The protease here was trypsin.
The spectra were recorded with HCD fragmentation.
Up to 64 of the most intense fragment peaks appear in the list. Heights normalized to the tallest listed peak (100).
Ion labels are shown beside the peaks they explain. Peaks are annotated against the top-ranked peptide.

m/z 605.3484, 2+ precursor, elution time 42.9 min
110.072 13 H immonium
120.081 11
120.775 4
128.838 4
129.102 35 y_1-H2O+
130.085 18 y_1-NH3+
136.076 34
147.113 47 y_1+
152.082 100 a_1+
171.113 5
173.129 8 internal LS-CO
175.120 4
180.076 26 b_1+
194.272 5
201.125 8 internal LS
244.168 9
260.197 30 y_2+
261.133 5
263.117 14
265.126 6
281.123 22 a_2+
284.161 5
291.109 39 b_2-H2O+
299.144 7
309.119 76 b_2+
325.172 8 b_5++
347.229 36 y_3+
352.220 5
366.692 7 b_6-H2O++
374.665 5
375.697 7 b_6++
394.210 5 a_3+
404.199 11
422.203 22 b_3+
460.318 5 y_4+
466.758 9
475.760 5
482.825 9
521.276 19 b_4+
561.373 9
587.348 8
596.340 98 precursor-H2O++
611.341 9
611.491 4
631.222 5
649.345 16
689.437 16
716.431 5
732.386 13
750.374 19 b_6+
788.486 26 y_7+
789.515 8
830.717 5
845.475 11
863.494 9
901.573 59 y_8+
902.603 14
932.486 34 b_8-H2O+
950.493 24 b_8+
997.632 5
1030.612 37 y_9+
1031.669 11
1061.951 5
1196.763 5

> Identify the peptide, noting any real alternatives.
* [Acetyl]-HEIVQTLSLK, 99%